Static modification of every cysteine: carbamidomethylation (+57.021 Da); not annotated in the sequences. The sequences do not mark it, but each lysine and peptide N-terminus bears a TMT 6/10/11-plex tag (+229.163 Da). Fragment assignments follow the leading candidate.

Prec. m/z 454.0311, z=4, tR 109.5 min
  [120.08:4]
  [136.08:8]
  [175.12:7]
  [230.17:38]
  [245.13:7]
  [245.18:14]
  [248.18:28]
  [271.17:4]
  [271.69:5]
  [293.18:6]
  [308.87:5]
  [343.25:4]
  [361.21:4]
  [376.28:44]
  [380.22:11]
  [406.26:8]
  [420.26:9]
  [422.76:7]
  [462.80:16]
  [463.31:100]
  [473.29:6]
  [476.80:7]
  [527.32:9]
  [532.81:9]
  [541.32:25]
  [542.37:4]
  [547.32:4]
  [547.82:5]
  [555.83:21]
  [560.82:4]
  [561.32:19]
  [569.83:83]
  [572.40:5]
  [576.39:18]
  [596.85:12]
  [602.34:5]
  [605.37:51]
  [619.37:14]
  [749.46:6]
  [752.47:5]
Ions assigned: tag ion = 230.17, b2++ = 271.69, b7+++ = 361.21, y1+ = 376.28, b8+++ = 380.22, b5++ = 420.26, y2+ = 463.31, b6++ = 476.80, b7-NH3++ = 532.81, b7++ = 541.32, b2+ = 542.37, b8-H2O++ = 560.82, b8-NH3++ = 561.32, b8++ = 569.83, y3+ = 576.39, b9++ = 619.37
Putative peptide: RREPALEGVLSK
Conf.: 99%
Lower-ranked matches: none close
Modifications: only the fixed ones
Elemental formula: C74[13C]8H143N21[15N]2O22
Theoretical neutral mass: 1812.0987 Da
Precursor error: -1.9 ppm
Intensity explained: 62%
Source protein: Oxysterol-binding protein-related protein 10 (OSBPL10, Q9BXB5)
Position in protein: 72-83
Protein's organism: Homo sapiens

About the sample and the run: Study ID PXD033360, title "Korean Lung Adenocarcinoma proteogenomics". The material is from Homo sapiens. Sample details: material: lung tissue; clinical group: never-smoker lung adenocarcinoma without EGFR or ALK alteration; extract: tryptic peptides, high-pH reversed-phase fraction, global proteome; fraction: 23. Proteins were cut into peptides with trypsin. Instrument = Q Exactive; fragmentation = HCD.